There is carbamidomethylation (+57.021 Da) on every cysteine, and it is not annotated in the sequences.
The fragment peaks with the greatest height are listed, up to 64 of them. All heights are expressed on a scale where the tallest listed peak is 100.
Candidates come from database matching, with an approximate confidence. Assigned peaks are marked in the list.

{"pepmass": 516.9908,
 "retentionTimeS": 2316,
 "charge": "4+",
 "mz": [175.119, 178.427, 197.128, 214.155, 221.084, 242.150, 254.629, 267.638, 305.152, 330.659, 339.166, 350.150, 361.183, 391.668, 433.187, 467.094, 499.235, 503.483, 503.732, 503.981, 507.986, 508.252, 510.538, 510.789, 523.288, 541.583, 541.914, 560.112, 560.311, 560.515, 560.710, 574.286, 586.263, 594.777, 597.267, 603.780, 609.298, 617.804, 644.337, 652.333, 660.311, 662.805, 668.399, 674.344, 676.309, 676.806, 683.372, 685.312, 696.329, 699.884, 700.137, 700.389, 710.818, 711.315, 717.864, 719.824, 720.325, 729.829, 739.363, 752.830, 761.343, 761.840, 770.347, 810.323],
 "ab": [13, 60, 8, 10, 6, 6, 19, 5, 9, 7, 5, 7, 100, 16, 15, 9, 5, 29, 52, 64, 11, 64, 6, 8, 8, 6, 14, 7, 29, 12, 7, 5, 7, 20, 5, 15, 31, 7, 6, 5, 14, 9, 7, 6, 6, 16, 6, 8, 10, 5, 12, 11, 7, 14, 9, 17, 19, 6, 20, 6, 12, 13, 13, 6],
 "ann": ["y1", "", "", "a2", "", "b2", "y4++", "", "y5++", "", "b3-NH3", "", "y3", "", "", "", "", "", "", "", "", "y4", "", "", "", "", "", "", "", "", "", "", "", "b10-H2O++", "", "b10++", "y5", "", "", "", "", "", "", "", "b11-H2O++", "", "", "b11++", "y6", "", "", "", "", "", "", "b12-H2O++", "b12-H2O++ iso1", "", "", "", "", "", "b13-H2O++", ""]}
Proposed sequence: QLNYKHYDGSYSTFGER
Certainty: high
Modified residues: none
Chemical formula: C92H129N25O30
Monoisotopic mass: 2063.9337 Da
Precursor error: +0.2 ppm
Bond coverage: 7 of 16
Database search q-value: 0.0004

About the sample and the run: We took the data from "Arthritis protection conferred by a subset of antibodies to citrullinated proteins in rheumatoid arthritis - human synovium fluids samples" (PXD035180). Biological source: Homo sapiens. Conditions of this sample: material: synovial fluid, immunoprecipitated; clinical group: rheumatoid arthritis. Digest: trypsin. The fragmentation method was HCD, and the measurements were made on Orbitrap Fusion Lumos.